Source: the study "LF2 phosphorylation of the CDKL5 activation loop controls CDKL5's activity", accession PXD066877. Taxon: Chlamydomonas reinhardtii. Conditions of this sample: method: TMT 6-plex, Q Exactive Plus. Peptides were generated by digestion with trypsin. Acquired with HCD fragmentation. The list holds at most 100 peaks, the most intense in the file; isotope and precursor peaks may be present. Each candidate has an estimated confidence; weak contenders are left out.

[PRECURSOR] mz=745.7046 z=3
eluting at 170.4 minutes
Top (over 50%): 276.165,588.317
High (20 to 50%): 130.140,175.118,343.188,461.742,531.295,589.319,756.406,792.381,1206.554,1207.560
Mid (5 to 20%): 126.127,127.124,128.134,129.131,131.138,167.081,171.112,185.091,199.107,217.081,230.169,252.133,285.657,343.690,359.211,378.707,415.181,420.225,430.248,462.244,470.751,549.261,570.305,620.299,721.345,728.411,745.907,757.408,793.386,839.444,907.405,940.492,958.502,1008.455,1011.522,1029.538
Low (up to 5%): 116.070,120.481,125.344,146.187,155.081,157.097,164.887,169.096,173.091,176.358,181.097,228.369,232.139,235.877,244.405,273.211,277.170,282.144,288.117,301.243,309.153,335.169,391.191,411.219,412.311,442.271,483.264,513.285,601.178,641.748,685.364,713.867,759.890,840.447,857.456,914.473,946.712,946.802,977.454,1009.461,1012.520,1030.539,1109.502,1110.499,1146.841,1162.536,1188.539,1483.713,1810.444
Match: [TMT6plex]-EATGPATTAPTTDATAGTDTR, very high, 99%
Mods: a TMT 6/10/11-plex tag on the N-terminus; Formula: C88[13C]4H152N25[15N]O38; Theoretical neutral mass: 2234.0865 Da; Precursor mass error: +2.4 ppm; Explained intensity: 77%; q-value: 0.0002; Protein match: Senescence domain-containing protein (CHLRE_04g217930v5, A0A2K3DTH6); Residues the ladder does not order: G17-T18
Peak identities: 126.127 -> reporter, 127.124 -> reporter, 128.134 -> reporter, 129.131 -> reporter, 130.140 -> reporter, 131.138 -> reporter, 155.081 -> internal-GP, 169.096 -> internal-PA, 171.112 -> internal-PT-CO, 173.091 -> internal-AT, 175.118 -> y1, 181.097 -> internal-PT-H2O, 199.107 -> internal-PT, 217.081 -> internal-TD, 230.169 -> cleaved tag, 276.165 -> y2, 277.170 -> y2 iso1, 288.117 -> internal-TDA, 359.211 -> b1, 391.191 -> y3, 415.181 -> internal-PTTD, 430.248 -> b2, 513.285 -> b3-H2O, 531.295 -> b3, 549.261 -> y5, 570.305 -> b4-H2O, 588.317 -> b4, 589.319 -> b4 iso1, 620.299 -> y6, 685.364 -> b5, 721.345 -> y7, 728.411 -> a6, 756.406 -> b6, 757.408 -> b6 iso1, 792.381 -> y8, 793.386 -> y8 iso1, 839.444 -> b7-H2O, 840.447 -> b7-H2O iso1, 857.456 -> b7, 907.405 -> y9, 940.492 -> b8-H2O, 958.502 -> b8, 1008.455 -> y10, 1009.461 -> y10 iso1, 1011.522 -> b9-H2O, 1012.520 -> b9-H2O iso1, 1029.538 -> b9, 1030.539 -> b9 iso1, 1109.502 -> y11, 1188.539 -> y12-H2O, 1206.554 -> y12, 1207.560 -> y12 iso1